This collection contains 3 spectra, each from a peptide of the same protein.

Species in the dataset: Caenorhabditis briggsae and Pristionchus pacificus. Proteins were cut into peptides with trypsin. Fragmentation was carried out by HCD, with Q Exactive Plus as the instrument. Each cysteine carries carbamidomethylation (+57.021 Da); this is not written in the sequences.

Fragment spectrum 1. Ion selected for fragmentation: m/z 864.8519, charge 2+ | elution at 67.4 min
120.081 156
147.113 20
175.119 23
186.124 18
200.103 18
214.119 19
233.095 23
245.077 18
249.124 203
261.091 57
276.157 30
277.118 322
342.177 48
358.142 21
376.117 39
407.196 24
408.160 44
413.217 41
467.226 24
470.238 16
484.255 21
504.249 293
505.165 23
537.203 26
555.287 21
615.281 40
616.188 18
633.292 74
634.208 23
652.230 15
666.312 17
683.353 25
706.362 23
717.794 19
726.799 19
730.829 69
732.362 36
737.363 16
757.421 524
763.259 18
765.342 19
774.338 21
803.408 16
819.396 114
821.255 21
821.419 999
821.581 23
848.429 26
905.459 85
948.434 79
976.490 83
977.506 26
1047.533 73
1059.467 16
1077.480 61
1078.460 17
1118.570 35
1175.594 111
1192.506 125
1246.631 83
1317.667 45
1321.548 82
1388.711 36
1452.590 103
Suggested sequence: FEMEDEESVEPMEK 99%
Fragment annotation:
120.081  Imm-F
147.113  y1
233.095  int EM-CO
245.077  int ED
249.124  a2
261.091  int EM
276.157  y2
277.118  b2
358.142  int EPM
376.117  int MED
407.196  y3
408.160  b3
504.249  y4
505.165  int EMED
537.203  b4
615.281  y5-H2O
633.292  y5
652.230  b5
717.794  y12-H2O 2+
726.799  y12 2+
732.362  y6
763.259  b6-H2O
819.396  y7
948.434  y8
1059.467  y9-H2O
1077.480  y9
1192.506  y10
1321.548  y11
1452.590  y12

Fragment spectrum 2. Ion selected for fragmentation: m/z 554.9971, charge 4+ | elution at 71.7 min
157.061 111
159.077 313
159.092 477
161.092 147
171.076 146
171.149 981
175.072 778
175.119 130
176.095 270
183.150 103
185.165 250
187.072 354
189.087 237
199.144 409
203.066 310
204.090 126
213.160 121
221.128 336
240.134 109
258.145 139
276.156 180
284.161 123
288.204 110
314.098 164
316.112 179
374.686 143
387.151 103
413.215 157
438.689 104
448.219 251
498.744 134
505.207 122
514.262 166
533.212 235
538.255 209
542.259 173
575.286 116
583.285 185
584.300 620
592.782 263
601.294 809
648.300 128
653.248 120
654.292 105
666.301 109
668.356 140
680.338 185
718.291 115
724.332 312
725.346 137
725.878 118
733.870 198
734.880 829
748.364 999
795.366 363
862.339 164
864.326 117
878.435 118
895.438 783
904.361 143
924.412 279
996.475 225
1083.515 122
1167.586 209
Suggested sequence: DSEEKEWETSTFFSTHEK 99%
Fragment annotation:
159.092  Imm-W
161.092  int TS-CO
171.076  int TS-H2O
175.072  a2
189.087  int TS
203.066  b2
258.145  y2-H2O
276.156  y2
314.098  b3-H2O
374.686  y6 2+
413.215  y3
448.219  y7 2+
498.744  y8 2+
514.262  y4
542.259  y9 2+
583.285  y5-H2O
592.782  y10 2+
601.294  y5
648.300  y11-H2O 2+
718.291  b6
748.364  y6
895.438  y7
904.361  b7
996.475  y8
1083.515  y9

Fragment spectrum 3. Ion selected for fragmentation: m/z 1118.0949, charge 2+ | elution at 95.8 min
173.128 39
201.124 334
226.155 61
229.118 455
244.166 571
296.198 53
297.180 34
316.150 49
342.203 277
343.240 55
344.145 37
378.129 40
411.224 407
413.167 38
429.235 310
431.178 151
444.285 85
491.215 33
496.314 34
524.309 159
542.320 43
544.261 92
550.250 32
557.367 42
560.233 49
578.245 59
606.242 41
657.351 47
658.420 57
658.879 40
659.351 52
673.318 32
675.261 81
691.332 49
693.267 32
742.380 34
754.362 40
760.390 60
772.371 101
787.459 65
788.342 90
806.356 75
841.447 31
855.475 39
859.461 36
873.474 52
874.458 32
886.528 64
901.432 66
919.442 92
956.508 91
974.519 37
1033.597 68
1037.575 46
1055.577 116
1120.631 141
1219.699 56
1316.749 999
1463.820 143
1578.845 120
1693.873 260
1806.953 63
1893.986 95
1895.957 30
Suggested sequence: DILSLDDFPVSFVETLTVPK 99%
Fragment annotation:
201.124  a2
226.155  y2-H2O
229.118  b2
244.166  y2
316.150  int SLD
342.203  b3
344.145  int LDD
378.129  int DDF
411.224  b4-H2O
429.235  b4
431.178  int SLDD
444.285  y4
491.215  int LDDF
524.309  b5-H2O
542.320  b5
557.367  y5
657.351  b6
658.420  y6
658.879  y12 2+
754.362  b7-H2O
772.371  b7
787.459  y7
886.528  y8
901.432  b8-H2O
919.442  b8
1033.597  y9
1120.631  y10
1219.699  y11
1316.749  y12
1463.820  y13
1578.845  y14
1693.873  y15
1806.953  y16
1893.986  y17

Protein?
Uncharacterized protein (WBGene00277695, A0A2A6BJQ7, Pristionchus pacificus).